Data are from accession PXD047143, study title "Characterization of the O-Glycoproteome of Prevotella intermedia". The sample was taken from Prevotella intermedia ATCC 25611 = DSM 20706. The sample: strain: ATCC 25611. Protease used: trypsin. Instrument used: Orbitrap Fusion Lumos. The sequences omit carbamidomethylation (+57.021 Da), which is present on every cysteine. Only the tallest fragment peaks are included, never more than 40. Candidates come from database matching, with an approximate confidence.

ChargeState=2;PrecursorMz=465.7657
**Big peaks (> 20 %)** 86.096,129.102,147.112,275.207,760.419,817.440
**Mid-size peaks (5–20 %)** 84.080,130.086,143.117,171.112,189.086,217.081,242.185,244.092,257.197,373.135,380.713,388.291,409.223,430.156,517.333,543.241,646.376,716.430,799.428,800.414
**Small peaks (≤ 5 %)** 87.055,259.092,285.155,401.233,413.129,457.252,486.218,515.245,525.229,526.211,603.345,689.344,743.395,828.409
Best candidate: LGNEEIKK, secure, 99%
Monoisotopic mass: 929.5182 Da; Error: -1.4 ppm; Matched intensity: 91%; Protein: Energy-dependent translational throttle protein EttA (ettA, A0A246EX97); Location: 549-556; Species: Prevotella intermedia; Neutral mass: 929.517 Da; Order taken from the database: none
Marked peaks:
84.08: imm K-NH3
86.10: imm L/I
87.06: imm N
129.10: y1-H2O
130.09: y1-NH3
143.12: a2
147.11: y1
171.11: b2
242.19: internal-IK
244.09: internal-NE
257.20: y2-H2O
259.09: internal-EE
275.21: y2
285.16: b3
373.14: internal-NEE
380.71: y6^2
388.29: y3
409.22: y7^2
430.16: internal-GNEE
457.25: prec-NH3^2
486.22: internal-NEEI
515.25: a5
517.33: y4
525.23: b5-H2O
526.21: b5-NH3
543.24: b5
646.38: y5
743.40: y6-NH3
760.42: y6
799.43: y7-H2O
800.41: y7-NH3
817.44: y7